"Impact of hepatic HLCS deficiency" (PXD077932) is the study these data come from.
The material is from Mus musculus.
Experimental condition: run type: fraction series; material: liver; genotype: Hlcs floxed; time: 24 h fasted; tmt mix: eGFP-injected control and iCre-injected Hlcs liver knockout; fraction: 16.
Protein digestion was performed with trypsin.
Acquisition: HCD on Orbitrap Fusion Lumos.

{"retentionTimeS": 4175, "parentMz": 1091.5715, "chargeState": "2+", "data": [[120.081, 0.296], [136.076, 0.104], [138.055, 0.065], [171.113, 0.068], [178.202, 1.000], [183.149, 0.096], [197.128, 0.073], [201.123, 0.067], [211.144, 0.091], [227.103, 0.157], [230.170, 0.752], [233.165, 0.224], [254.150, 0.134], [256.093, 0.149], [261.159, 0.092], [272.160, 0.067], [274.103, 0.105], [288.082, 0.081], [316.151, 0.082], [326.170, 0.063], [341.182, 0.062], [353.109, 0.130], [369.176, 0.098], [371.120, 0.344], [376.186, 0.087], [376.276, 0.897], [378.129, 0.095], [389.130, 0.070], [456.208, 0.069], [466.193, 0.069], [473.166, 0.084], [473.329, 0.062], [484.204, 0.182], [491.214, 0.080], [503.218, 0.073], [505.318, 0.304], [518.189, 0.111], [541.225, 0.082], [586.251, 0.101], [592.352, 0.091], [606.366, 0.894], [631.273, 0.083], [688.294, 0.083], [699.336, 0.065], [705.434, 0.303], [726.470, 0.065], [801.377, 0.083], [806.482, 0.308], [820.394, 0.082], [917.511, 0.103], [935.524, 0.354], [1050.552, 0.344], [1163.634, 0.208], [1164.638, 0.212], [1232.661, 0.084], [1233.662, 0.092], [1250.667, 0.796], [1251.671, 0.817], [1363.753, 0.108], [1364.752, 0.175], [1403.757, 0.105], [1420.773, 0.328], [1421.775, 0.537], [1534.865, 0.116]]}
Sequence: LFDDGTLGISLDETVTEK[TMT6plex]
How sure: 99%
PTMs: a TMT 6/10/11-plex tag on K18 | Elemental formula: C93[13C]4H157N20[15N]O35 | Calculated mass: 2181.1255 Da | Mass error: +1.3 ppm | Share of listed intensity explained: 73% | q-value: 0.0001
Identified fragments: y1+ (376.276), y3+ (606.366), y9+ 13C (1251.671), y9+ (1250.667), intact tag (230.170), y11+ 13C (1421.775), y6+ (935.524), y7+ (1050.552), y11+ (1420.773), y5+ (806.482), y2+ (505.318), y4+ (705.434), immonium F (120.081), a2+ (233.165), y8+ 13C (1164.638), y8+ (1163.634), y10+ 13C (1364.752), internal-DGT-H2O (256.093), internal-GTL-H2O (254.150), y10+ (1363.753), internal-DGT (274.103), y11-NH3+ (1403.757), y6-H2O+ (917.511), internal-FDD (378.129), y9-H2O+ 13C (1233.662), b2+ (261.159), b3+ (376.186), y9-H2O+ (1232.661), b6-H2O+ (631.273), b8-H2O+ (801.377), internal-SLD (316.151), internal-DDG (288.082), b4+ (491.214), internal-DDGT (389.130), internal-LG (171.113), internal-GTL (272.160), internal-IS (201.123)